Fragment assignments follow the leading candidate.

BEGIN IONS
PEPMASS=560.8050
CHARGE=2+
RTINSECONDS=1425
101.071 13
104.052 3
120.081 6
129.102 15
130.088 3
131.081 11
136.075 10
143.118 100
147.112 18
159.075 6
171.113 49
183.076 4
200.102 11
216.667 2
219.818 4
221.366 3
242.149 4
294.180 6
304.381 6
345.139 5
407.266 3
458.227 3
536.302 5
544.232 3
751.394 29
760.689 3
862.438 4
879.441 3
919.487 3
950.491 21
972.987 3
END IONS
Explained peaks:
| m/z | ion |
|---|---|
| 147.112 | y1 +K |
| 294.180 | y2 +F |
| 407.266 | y3 +L |
| 536.302 | y4 +E |
| 751.394 | y6 +SQ |
| 950.491 | y8 +AQ |
| 171.113 | b2 +AV |
| 242.149 | b3 +A |
| 129.102 | y1-H2O |
| 130.088 | y1-NH3 |
| 862.438 | y7-NH3 |
| 143.118 | a2 |
| 200.102 | int(AQ) |
| 345.139 | int(SQE) |
| 101.071 | Q immonium |
| 120.081 | F immonium |
Leading candidate: AVAQSQELFK, probability 0.99
PTMs: none
Molecular formula: C50H81N13O16
Monoisotopic mass: 1119.5924 Da
Mass error: +2.7 ppm
Bonds covered: 7 of 9
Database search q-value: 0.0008

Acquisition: Species: Prorocentrum donghaiense. Recorded for this sample: material: cells (field phytoplankton); setting: coastal sea, dinoflagellate bloom area; extract: tryptic peptides, high-pH reversed-phase fraction. The proteins had been digested by trypsin. Tandem mass spectra were obtained on Q Exactive HF by means of HCD fragmentation.